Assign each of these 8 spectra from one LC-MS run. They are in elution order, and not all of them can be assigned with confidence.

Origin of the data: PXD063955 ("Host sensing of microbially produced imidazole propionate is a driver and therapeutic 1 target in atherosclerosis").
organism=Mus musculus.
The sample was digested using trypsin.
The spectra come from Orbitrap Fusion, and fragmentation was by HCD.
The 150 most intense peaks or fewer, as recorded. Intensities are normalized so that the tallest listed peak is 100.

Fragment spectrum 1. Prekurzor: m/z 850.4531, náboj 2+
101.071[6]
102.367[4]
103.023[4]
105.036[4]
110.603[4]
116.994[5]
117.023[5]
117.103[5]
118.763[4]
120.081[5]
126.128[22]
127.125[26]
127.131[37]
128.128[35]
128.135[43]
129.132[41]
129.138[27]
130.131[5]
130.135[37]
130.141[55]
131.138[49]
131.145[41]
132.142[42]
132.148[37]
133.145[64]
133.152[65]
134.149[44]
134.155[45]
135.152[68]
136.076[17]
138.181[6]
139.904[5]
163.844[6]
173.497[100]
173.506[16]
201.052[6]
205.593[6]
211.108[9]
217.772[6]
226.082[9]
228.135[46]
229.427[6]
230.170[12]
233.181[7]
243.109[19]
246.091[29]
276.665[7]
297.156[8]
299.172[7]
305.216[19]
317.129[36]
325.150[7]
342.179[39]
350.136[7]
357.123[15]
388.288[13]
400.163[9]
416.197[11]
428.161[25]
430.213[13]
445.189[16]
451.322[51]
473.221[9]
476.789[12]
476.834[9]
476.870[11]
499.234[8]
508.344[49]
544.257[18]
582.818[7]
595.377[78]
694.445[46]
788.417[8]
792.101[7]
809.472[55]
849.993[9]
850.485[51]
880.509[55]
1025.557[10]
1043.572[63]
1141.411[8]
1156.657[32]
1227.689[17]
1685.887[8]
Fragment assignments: 451.322 y1 +K(tmtpro) | 508.344 y2 +G | 595.377 y3 +S | 694.445 y4 +V | 809.472 y5 +D | 880.509 y6 +A | 1043.572 y7 +Y | 1156.657 y8 +L | 1227.689 y9 +A | 228.135 b2 +VQ | 342.179 b3 +N | 473.221 b4 +M | 544.257 b5 +A | 1025.557 y7-H2O | 211.108 b2-NH3 | 325.150 b3-NH3 | 243.109 internal QN | 246.091 internal NM | 317.129 internal NMA | 350.136 internal YAD | 430.213 internal NMAL | 445.189 internal QNMA | 101.071 Imm-Q | 136.076 Imm-Y | 305.216 whole tag | 126.128 reporter ion | 127.125 reporter ion | 127.131 reporter ion | 128.128 reporter ion | 128.135 reporter ion | 129.132 reporter ion | 129.138 reporter ion | 130.131 reporter ion | 130.135 reporter ion | 130.141 reporter ion | 131.138 reporter ion | 131.145 reporter ion | 132.142 reporter ion | 132.148 reporter ion | 133.145 reporter ion | 133.152 reporter ion | 134.149 reporter ion | 134.155 reporter ion | 135.152 reporter ion
Top hit: VQNMALYADVSGK(tmtpro) - 99%
Formula: C68[13C]7H123N17[15N]2O23S; Mass error: -1.1 ppm; Precursor neutral mass: 1698.892 Da; Residues the ladder does not order: V1-Q2

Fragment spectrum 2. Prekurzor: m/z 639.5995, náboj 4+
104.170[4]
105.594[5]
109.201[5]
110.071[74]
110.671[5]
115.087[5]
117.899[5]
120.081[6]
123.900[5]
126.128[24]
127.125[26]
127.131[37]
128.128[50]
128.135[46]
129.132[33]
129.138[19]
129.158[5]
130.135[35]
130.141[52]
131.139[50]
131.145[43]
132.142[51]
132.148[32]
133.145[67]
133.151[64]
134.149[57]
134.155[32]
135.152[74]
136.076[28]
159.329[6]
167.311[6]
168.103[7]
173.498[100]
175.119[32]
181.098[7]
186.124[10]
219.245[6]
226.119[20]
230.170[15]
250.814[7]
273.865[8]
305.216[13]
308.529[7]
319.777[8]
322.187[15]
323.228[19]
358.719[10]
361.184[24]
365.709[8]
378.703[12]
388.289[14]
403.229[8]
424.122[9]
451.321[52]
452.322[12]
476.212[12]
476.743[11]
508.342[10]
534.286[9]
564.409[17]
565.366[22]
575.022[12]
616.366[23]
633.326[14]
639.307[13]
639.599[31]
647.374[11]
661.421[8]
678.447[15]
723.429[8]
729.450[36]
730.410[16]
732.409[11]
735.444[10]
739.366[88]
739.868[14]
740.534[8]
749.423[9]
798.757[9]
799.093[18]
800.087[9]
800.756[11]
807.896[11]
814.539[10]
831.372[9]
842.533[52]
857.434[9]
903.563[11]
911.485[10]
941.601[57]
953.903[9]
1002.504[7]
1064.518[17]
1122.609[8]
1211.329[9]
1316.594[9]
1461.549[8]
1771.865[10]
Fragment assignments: 175.119 y1 +R | 361.184 y3 +AD | 181.098 y3++ | 476.212 y4 +D | 633.326 y8++ | 739.366 y10++ +PD | 807.896 y11++ +H | 857.434 y12++ +V | 616.366 b3 +(tmtpro)-Q(-nh3)LS | 729.450 b4 +I | 842.533 b5 +L | 941.601 b6 +V | 575.022 b10+++ | 732.409 b14+++ | 814.539 a5 | 639.599 prec++++ | 110.071 Imm-H | 305.216 whole tag | 126.128 reporter ion | 127.125 reporter ion | 127.131 reporter ion | 128.128 reporter ion | 128.135 reporter ion | 129.132 reporter ion | 129.138 reporter ion | 130.135 reporter ion | 130.141 reporter ion | 131.139 reporter ion | 131.145 reporter ion | 132.142 reporter ion | 132.148 reporter ion | 133.145 reporter ion | 133.151 reporter ion | 134.149 reporter ion | 134.155 reporter ion | 135.152 reporter ion | 739.868 y10++ isotope
Top hit: (tmtpro)-Q(-nh3)LSILVHPDK(tmtpro)NQDDADR - 70%
Precursor neutral mass: 2554.369 Da

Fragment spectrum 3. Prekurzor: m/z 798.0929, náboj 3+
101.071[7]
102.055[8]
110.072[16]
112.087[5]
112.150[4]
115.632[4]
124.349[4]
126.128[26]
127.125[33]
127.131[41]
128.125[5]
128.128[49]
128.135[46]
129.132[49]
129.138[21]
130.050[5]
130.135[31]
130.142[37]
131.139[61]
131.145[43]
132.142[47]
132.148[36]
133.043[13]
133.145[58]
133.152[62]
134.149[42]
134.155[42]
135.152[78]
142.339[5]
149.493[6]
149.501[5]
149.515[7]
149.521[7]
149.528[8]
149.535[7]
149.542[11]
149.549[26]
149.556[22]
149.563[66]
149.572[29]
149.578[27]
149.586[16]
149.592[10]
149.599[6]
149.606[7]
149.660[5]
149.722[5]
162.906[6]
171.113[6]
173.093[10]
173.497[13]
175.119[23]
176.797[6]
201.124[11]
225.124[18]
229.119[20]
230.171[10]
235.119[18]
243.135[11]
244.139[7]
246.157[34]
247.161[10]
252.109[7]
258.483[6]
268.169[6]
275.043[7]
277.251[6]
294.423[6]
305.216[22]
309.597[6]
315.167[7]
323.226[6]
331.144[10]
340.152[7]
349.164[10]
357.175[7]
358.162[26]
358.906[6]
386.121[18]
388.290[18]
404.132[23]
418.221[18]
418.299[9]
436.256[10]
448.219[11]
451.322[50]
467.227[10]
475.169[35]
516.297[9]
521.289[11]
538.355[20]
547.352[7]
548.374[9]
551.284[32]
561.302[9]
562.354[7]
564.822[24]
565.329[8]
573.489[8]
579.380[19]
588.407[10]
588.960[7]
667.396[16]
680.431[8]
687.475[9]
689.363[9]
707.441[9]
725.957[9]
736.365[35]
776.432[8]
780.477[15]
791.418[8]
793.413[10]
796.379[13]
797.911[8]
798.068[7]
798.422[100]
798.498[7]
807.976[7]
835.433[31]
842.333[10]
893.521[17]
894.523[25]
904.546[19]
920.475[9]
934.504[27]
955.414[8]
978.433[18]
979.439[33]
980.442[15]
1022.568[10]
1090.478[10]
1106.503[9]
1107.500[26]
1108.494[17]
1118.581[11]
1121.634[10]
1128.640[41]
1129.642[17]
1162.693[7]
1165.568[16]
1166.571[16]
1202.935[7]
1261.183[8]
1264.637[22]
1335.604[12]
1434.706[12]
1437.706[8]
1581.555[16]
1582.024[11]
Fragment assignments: 451.322 y1 +K(tmtpro) | 538.355 y2 +S | 667.396 y3 +E | 780.477 y4 +L | 894.523 y5 +N | 516.297 y6++ +H | 1128.640 y7 +P | 564.822 y7++ | 436.256 b1 +(tmtpro)-M | 551.284 b2 +N(deam) | 736.365 b4 +GQ | 835.433 b5 +V | 934.504 b6 +V | 1165.568 b8 +C(cam)A | 1264.637 b9 +V | 268.169 internal AVP | 331.144 internal VC(cam)A | 349.164 internal PHN | 101.071 Imm-Q | 102.055 Imm-E | 110.072 Imm-H | 133.043 Imm-C(cam) | 305.216 whole tag | 126.128 reporter ion | 127.125 reporter ion | 127.131 reporter ion | 128.125 reporter ion | 128.128 reporter ion | 128.135 reporter ion | 129.132 reporter ion | 129.138 reporter ion | 130.135 reporter ion | 130.142 reporter ion | 131.139 reporter ion | 131.145 reporter ion | 132.142 reporter ion | 132.148 reporter ion | 133.145 reporter ion | 133.152 reporter ion | 134.149 reporter ion | 134.155 reporter ion | 135.152 reporter ion | 565.329 y7++ isotope | 1129.642 y7 isotope | 1166.571 b8 isotope
Top hit: (tmtpro)-MN(deam)GQVVC(cam)AVPHNLESK(tmtpro) - 99%
Formula: C90[13C]14H172N24[15N]4O31S2; Mass error: +1.4 ppm; Precursor neutral mass: 2391.257 Da; Residues the ladder does not order: G3-Q4, C7-A8

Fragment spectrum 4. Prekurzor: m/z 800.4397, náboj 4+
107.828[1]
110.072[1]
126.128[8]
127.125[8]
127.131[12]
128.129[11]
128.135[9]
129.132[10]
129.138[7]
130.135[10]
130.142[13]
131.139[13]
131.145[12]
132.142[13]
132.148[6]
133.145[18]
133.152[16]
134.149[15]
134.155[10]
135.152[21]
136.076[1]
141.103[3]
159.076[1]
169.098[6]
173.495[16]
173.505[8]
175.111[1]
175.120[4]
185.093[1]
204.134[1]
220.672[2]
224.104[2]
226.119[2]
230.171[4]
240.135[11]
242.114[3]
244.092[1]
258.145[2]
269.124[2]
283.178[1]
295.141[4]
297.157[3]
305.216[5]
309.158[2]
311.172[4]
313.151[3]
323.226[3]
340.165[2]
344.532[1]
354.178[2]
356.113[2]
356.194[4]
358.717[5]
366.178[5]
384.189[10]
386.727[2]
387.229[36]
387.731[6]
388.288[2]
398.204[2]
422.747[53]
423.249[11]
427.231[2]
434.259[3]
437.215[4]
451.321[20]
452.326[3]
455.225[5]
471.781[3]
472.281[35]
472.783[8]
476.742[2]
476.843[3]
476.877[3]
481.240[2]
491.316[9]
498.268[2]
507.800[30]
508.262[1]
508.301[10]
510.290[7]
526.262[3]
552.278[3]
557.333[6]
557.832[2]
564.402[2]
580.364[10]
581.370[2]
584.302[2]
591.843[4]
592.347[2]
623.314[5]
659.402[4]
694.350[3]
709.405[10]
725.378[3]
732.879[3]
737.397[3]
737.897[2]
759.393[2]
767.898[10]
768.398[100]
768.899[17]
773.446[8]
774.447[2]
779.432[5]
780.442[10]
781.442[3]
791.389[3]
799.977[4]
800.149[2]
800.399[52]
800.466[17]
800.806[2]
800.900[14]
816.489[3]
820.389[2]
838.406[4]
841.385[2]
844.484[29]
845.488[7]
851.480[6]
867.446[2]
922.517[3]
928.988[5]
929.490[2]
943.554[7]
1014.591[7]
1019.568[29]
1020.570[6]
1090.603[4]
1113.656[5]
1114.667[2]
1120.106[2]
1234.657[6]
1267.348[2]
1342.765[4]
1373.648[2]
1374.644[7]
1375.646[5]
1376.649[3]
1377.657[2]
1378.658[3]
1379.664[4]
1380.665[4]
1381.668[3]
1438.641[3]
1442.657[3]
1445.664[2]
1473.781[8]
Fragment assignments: 451.321 y1 +K(tmtpro) | 580.364 y2 +E | 709.405 y3 +E | 780.442 y4 +A | 851.480 y5 +A | 922.517 y6 +A | 1019.568 y7 +P | 510.290 y7++ | 1090.603 y8 +A | 1234.657 y10 +GS | 1473.781 y13 +PAA | 737.397 y13++ | 928.988 y18++ | 491.316 b2 +(tmtpro)-SV | 659.402 b4 +PA | 773.446 b6 +GG | 844.484 b7 +A | 943.554 b8 +V | 1014.591 b9 +A | 1113.656 b10 +V | 1342.765 b13 +SAA | 816.489 a7 | 224.104 internal PGS-H2O | 226.119 internal PAG | 240.135 internal AAP | 242.114 internal PGS | 258.145 internal AVS | 297.157 internal AAPG | 311.172 internal AAPA | 313.151 internal APGS | 354.178 internal PAGGA | 384.189 internal PGSAA | 455.225 internal PAAGSA | 481.240 internal PGSAAP | 305.216 whole tag | 126.128 reporter ion | 127.125 reporter ion | 127.131 reporter ion | 128.129 reporter ion | 128.135 reporter ion | 129.132 reporter ion | 129.138 reporter ion | 130.135 reporter ion | 130.142 reporter ion | 131.139 reporter ion | 131.145 reporter ion | 132.142 reporter ion | 132.148 reporter ion | 133.145 reporter ion | 133.152 reporter ion | 134.149 reporter ion | 134.155 reporter ion | 135.152 reporter ion | 452.326 y1 isotope | 581.370 y2 isotope | 737.897 y13++ isotope | 774.447 b6 isotope | 781.442 y4 isotope | 845.488 b7 isotope | 929.490 y18++ isotope | 1020.570 y7 isotope | 1114.667 b10 isotope
Top hit: (tmtpro)-SVPAGGAVAVSAAPGSAAPAAGSAPAAAEEK(tmtpro) - 99%
Formula: C126[13C]14H230N34[15N]4O46; Mass error: +3.7 ppm; Precursor neutral mass: 3197.730 Da; Residues the ladder does not order: S1-V2, P3-A4, S11-A13, P14-A18, P19-A21, G22-S23

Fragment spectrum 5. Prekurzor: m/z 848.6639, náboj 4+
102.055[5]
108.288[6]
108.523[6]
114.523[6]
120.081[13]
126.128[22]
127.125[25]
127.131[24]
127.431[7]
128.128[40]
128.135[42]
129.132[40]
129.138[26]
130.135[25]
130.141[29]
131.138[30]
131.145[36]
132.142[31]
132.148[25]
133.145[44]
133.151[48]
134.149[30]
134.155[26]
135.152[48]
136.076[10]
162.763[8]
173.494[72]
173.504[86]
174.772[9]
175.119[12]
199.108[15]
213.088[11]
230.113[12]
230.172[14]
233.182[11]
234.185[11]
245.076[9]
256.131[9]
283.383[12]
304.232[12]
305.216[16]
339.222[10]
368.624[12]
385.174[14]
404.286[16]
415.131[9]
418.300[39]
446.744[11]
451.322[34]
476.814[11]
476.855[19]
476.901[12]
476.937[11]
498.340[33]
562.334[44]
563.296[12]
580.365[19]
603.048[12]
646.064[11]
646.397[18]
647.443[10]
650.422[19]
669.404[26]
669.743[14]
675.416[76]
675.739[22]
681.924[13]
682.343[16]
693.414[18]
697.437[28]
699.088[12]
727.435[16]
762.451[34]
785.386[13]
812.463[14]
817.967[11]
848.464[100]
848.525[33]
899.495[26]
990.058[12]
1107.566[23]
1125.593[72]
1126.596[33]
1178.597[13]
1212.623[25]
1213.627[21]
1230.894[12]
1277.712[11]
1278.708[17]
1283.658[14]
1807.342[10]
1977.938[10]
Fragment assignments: 175.119 y1 +R | 498.340 y4 +PLI | 697.437 y6 +AQ | 812.463 y7 +D | 899.495 y8 +S | 1125.593 y10 +PE | 563.296 y10++ | 1212.623 y11 +S | 1283.658 y12 +A | 562.334 b2 +(tmtpro)-WA | 675.416 b3 +L | 762.451 b4 +S | 1107.566 b7 +TED | 1178.597 b8 +A | 230.113 internal GTA | 256.131 internal PSA | 385.174 internal PSAE | 102.055 Imm-E | 305.216 whole tag | 126.128 reporter ion | 127.125 reporter ion | 127.131 reporter ion | 128.128 reporter ion | 128.135 reporter ion | 129.132 reporter ion | 129.138 reporter ion | 130.135 reporter ion | 130.141 reporter ion | 131.138 reporter ion | 131.145 reporter ion | 132.142 reporter ion | 132.148 reporter ion | 133.145 reporter ion | 133.151 reporter ion | 134.149 reporter ion | 134.155 reporter ion | 135.152 reporter ion | 1126.596 y10 isotope | 1213.627 y11 isotope
Top hit: (tmtpro)-WALSTEDANASDPSAEGTASPESDAQPLIR picked at isotope +1 - 90%
Formula: C137[13C]7H225N37[15N]2O55; Precursor neutral mass: 3390.626 Da (M+1 peak); Residues the ladder does not order: W1-A2, T5-D7, N9-T18, P21-E22, A25-Q26, P27-I29

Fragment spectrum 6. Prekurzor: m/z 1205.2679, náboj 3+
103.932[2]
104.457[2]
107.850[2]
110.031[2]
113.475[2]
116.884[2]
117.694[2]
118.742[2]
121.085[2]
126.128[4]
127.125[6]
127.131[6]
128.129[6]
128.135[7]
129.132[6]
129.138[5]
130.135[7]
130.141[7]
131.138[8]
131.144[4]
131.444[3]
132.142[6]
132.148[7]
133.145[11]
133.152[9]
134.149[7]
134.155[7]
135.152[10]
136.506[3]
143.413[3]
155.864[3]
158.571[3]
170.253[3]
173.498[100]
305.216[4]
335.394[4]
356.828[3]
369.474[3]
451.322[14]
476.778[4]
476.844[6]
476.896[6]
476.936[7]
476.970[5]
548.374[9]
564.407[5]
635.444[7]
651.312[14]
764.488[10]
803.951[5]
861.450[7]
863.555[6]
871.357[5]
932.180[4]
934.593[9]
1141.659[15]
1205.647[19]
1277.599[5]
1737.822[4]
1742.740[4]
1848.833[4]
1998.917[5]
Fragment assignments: 451.322 y1 +K(tmtpro) | 564.407 y2 +L | 635.444 y3 +A | 764.488 y4 +E | 863.555 y5 +V | 934.593 y6 +A | 651.312 b3 +(tmtpro)-EGC(cam) | 861.450 b5 +PL | 1277.599 b9 | 305.216 whole tag | 126.128 reporter ion | 127.125 reporter ion | 127.131 reporter ion | 128.129 reporter ion | 128.135 reporter ion | 129.132 reporter ion | 129.138 reporter ion | 130.135 reporter ion | 130.141 reporter ion | 131.138 reporter ion | 131.144 reporter ion | 132.142 reporter ion | 132.148 reporter ion | 133.145 reporter ion | 133.152 reporter ion | 134.149 reporter ion | 134.155 reporter ion | 135.152 reporter ion
Top hit: (tmtpro)-EGC(cam)PLSEAEAADQSATSPAASDSAAAVEALK(tmtpro) picked at isotope +1 - 90%
Formula: C138[13C]14H248N36[15N]4O58S; Precursor neutral mass: 3612.782 Da (M+1 peak); Residues the ladder does not order: E1-C3, P4-L5, S6-E9, A10-A25

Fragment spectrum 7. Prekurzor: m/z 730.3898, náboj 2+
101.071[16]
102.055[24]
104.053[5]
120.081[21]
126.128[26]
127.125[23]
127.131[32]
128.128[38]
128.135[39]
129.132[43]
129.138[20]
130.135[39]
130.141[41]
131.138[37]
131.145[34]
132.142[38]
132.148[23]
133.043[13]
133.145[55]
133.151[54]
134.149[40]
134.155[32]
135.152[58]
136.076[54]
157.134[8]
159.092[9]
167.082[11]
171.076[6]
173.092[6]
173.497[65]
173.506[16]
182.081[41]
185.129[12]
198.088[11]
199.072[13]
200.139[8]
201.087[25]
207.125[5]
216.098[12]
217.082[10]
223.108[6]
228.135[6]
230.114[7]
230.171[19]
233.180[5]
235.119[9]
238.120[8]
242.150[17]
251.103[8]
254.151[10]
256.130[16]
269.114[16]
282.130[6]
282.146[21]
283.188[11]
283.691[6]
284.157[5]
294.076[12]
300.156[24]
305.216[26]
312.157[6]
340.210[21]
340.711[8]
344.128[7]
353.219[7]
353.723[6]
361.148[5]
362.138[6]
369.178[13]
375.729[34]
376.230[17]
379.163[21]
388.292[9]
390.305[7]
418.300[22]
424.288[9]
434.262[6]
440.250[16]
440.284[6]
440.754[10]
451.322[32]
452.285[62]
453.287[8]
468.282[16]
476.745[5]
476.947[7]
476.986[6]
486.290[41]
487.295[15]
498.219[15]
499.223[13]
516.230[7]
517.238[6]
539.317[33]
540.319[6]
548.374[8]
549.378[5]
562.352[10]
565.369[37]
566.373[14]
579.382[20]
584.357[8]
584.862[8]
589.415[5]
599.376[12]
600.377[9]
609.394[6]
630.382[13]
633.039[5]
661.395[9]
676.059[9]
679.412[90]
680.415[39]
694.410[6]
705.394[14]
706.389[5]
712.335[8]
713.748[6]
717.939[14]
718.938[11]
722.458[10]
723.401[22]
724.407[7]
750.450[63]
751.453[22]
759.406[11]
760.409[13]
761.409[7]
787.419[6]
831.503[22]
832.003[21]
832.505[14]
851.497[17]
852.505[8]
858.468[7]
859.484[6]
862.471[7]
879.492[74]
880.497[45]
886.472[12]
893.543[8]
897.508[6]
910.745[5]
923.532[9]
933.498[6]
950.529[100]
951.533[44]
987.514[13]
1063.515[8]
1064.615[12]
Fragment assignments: 182.081 y1 +Y | 269.114 y2 +S | 452.285 b1 +(tmtpro)-F | 565.369 b2 +L | 679.412 b3 +N | 750.450 b4 +A | 879.492 b5 +E | 950.529 b6 +A | 251.103 y2-H2O | 379.163 y3-H2O | 661.395 b3-H2O | 862.471 b5-NH3 | 933.498 b6-NH3 | 424.288 a1 | 722.458 a4 | 851.497 a5 | 101.071 Imm-Q | 102.055 Imm-E | 120.081 Imm-F | 136.076 Imm-Y | 305.216 whole tag | 126.128 reporter ion | 127.125 reporter ion | 127.131 reporter ion | 128.128 reporter ion | 128.135 reporter ion | 129.132 reporter ion | 129.138 reporter ion | 130.135 reporter ion | 130.141 reporter ion | 131.138 reporter ion | 131.145 reporter ion | 132.142 reporter ion | 132.148 reporter ion | 133.145 reporter ion | 133.151 reporter ion | 134.149 reporter ion | 134.155 reporter ion | 135.152 reporter ion | 453.287 b1 isotope | 566.373 b2 isotope | 680.415 b3 isotope | 751.453 b4 isotope | 852.505 a5 isotope | 880.497 b5 isotope | 951.533 b6 isotope
Top hit: (tmtpro)-FLNAEALQSY - 99%
Formula: C61[13C]7H103N13[15N]2O20; Mass error: -2.0 ppm; Precursor neutral mass: 1458.765 Da; Residues the ladder does not order: L7-Q8

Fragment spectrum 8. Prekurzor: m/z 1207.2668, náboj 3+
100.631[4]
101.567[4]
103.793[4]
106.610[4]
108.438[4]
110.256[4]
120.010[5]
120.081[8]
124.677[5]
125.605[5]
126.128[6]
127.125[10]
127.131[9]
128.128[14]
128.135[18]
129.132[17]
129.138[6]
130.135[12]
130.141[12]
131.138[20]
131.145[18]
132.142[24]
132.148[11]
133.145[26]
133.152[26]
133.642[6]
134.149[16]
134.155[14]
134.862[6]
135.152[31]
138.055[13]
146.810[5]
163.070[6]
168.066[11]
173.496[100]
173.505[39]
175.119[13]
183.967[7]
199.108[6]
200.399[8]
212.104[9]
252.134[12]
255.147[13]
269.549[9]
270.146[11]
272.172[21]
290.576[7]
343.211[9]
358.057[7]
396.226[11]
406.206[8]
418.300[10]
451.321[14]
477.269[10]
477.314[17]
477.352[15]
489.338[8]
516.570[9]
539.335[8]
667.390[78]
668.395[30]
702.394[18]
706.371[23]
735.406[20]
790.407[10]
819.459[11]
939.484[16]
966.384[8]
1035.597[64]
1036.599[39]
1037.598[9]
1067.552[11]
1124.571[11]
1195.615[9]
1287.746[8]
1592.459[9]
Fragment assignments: 175.119 y1 +R | 272.172 y2 +P | 343.211 y3 +A | 667.390 y6 +PNL | 1035.597 y10 | 418.300 b1 +(tmtpro)-L | 489.338 b2 +A | 735.406 b4 +MD | 939.484 b6 +FG | 1067.552 b8 +GA | 1124.571 b9 +G | 1195.615 b10 +A | 255.147 y2-NH3 | 252.134 internal PTA-H2O | 270.146 internal PTA | 396.226 internal PNLA | 120.081 Imm-F | 126.128 reporter ion | 127.125 reporter ion | 127.131 reporter ion | 128.128 reporter ion | 128.135 reporter ion | 129.132 reporter ion | 129.138 reporter ion | 130.135 reporter ion | 130.141 reporter ion | 131.138 reporter ion | 131.145 reporter ion | 132.142 reporter ion | 132.148 reporter ion | 133.145 reporter ion | 133.152 reporter ion | 134.149 reporter ion | 134.155 reporter ion | 135.152 reporter ion | 668.395 y6 isotope | 1036.599 y10 isotope | 1037.598 y10 2nd isotope
Top hit: (tmtpro)-LAMDFGGAGAAQQGLTDSC(cam)QSGGVPTAVPNLAPR picked at isotope +1 - 40%; or (tmtpro)-LAMDFGGAGAAQQGLTDSC(cam)Q(deam)SGGVPTAVPNLAPR - 25%; or (tmtpro)-LAMDFGGAGAAQQ(deam)GLTDSC(cam)QSGGVPTAVPNLAPR - 10%; or (tmtpro)-LAMDFGGAGAAQ(deam)QGLTDSC(cam)QSGGVPTAVPNLAPR - 10%
Precursor neutral mass: 3618.779 Da (M+1 peak)